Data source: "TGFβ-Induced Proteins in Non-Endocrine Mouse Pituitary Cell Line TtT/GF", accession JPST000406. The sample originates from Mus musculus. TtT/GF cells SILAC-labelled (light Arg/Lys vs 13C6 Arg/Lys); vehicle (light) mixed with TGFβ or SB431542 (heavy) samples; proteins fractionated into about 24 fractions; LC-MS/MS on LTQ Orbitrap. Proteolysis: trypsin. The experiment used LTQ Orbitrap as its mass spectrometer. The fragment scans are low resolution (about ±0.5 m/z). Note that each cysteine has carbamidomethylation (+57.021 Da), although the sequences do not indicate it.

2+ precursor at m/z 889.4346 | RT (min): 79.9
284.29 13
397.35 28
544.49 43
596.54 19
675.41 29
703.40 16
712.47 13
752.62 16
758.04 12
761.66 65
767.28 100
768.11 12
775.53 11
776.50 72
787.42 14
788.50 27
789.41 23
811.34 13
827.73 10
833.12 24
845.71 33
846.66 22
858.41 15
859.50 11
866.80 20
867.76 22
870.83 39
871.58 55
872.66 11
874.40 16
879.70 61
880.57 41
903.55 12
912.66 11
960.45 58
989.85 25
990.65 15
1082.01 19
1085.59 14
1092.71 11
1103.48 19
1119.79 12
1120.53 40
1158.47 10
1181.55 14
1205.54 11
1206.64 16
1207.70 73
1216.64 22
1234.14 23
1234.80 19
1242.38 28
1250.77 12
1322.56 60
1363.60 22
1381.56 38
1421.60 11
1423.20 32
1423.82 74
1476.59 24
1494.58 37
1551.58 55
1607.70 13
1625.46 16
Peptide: IIGATDSCGDLMFLMK(+6)
Reliability: high, 99%
Chemical formula: C70[13C]6H126N18O24S3
Precursor mass error: -0.5 ppm
Bond coverage: 13 of 15
Measured neutral mass: 1776.855 Da
Fragment ions:
y2 or b3	284.29
y3	397.35
y4	544.49
y5	675.41
y12++	712.47
y14++	776.50
y6	788.50
y15++	833.12
y7	903.55
y8	960.45
b11-H2O	1085.59
b11	1103.48
y9	1120.53
y10	1207.70
b12-H2O	1216.64
y11	1322.56
b13-H2O	1363.60
b13	1381.56
y12	1423.82
b14-H2O or y13-H2O	1476.59
y13	1494.58
y14	1551.58
b15-H2O	1607.70